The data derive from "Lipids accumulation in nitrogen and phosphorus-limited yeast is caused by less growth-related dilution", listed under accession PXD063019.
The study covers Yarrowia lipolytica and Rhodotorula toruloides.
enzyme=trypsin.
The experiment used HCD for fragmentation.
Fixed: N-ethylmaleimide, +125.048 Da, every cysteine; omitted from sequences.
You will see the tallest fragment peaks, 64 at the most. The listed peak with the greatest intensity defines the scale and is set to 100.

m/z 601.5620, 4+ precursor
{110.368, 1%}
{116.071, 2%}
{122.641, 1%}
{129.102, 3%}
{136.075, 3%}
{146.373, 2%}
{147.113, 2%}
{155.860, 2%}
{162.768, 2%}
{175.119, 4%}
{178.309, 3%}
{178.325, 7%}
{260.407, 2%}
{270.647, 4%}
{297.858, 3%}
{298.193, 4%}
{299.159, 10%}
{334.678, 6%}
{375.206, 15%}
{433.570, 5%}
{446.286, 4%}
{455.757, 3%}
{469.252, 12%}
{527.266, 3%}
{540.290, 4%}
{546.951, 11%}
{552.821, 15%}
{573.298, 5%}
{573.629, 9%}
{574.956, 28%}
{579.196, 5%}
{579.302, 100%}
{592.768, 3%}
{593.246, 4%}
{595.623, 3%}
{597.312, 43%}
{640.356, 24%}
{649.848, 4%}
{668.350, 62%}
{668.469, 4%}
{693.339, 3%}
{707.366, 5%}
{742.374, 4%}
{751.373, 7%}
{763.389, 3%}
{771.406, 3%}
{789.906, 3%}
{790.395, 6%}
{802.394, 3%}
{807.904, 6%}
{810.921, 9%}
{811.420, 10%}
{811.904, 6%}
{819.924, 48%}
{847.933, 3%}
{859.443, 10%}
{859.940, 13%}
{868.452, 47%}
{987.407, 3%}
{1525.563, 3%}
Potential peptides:
#1 RAPSGAGAPPQDEYDRLPPRPR, probability 90%
Mods: none; Mass error: -0.6 ppm; Bond coverage: 9 of 21; Measured neutral mass: 2402.219 Da; Order taken from the database: R1-G5, P10-Q11, E13-D15, R16-P21
Marked peaks: 579.302 [y14^3], 668.350 [b8], 819.924 [y13^2], 868.452 [y14^2], 597.312 [b7], 640.356 [a8], 859.940 [y14-NH3^2], 469.252 [b5], 546.951 [y13^3], 811.420 [y13-H2O^2 M+1], 299.159 [b7^2], 859.443 [y14-H2O^2], 810.921 [y13-H2O^2], 334.678 [b8^2], 433.570 [y10^3], 707.366 [y11^2], 540.290 [b6], 649.848 [y10^2], 446.286 [y7^2], 270.647 [b6^2], 175.119 [y1], 297.858 [y7^3], 136.075 [imm. Y]